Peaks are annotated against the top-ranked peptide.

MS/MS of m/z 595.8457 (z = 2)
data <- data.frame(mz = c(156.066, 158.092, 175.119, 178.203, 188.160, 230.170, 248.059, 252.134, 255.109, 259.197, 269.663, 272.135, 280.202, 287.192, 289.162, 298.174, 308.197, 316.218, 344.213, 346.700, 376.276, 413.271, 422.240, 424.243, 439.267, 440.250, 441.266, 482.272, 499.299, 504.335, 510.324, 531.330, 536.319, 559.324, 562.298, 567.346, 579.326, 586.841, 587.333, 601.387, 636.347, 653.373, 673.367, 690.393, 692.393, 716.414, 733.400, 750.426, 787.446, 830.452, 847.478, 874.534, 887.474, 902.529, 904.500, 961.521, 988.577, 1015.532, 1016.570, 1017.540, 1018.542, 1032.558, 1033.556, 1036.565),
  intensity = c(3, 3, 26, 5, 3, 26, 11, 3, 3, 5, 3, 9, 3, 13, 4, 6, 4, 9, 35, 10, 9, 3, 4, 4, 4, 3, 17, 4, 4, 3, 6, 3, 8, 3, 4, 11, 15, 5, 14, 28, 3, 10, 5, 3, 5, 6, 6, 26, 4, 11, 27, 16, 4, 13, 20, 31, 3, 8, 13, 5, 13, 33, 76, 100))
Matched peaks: 175.119 y1 +R, 289.162 y2 +N, 499.299 y4 +PI, 653.373 y6 +GP, 750.426 y7 +P, 847.478 y8 +P, 424.243 y8(2+), 904.500 y9 +G, 287.192 b1 +(+229.16)-G, 344.213 b2 +G, 441.266 b3 +P, 692.393 b6 +PGP, 902.529 b8 +PI, 1016.570 b9 +N, 158.092 y1-NH3, 272.135 y2-NH3, 482.272 y4-NH3, 579.326 y5-NH3, 636.347 y6-NH3, 733.400 y7-NH3, 830.452 y8-NH3, 887.474 y9-NH3, 259.197 a1, 316.218 a2, 413.271 a3, 874.534 a8, 988.577 a9, 586.841 p-H2O(2+), 587.333 p-NH3(2+), 252.134 GPP internal, 308.197 PPI internal, 422.240 PPIN internal, 559.324 PPGPPI internal, 230.170 cleaved tag
Peptide: (+229.16)-GGPPGPPINR, probability 99%
Calculated monoisotopic mass: 1189.6770 Da; Precursor error: -0.2 ppm; Matched intensity: 47%; Protein: Eukaryotic translation initiation factor 4 gamma 1 (Eif4g1, Q6NZJ6); Residues: 1037-1046; Organism: Mus musculus; Residues whose order the peaks leave open: G5-P6, P7-I8

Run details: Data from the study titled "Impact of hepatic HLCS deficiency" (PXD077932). Sample origin: Mus musculus. Sample details: run type: fraction series; material: liver; genotype: Hlcs floxed; time: 24 h fasted; tmt mix: eGFP-injected control and iCre-injected Hlcs liver knockout; fraction: 21. The digest was prepared with trypsin. Peptides were fragmented with HCD and the spectra were recorded on Orbitrap Fusion Lumos.